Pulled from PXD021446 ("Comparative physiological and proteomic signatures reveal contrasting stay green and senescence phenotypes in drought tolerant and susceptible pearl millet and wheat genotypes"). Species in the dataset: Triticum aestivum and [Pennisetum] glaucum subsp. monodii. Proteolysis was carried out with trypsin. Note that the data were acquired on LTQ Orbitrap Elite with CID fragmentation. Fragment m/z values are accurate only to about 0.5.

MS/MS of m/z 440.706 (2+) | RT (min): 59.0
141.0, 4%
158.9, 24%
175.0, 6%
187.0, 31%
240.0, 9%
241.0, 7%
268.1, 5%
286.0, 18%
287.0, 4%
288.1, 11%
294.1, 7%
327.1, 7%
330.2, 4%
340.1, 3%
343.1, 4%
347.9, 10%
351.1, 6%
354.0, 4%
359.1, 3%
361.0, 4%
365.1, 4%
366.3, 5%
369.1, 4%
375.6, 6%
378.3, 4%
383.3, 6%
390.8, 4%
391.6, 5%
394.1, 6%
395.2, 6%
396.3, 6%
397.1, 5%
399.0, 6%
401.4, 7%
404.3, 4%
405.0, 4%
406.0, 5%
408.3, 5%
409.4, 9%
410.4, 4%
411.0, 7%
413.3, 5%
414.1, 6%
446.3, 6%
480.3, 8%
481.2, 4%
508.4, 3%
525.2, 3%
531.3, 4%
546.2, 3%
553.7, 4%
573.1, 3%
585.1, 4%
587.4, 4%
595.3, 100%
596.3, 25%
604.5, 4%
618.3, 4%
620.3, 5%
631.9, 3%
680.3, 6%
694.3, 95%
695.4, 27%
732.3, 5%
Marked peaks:
mz,ion
158.9,a2
187.0,b2
268.1,b3-H2O
286.0,b3
294.1,y2
347.9,y6(2+)
351.1,y3
480.3,y4
481.2,y4 M+1
595.3,y5
596.3,y5 M+1
694.3,y6
695.4,y6 M+1
Top hit: DAVDEGFK, very high
Modifications: none
Cleavages seen: 5 of 7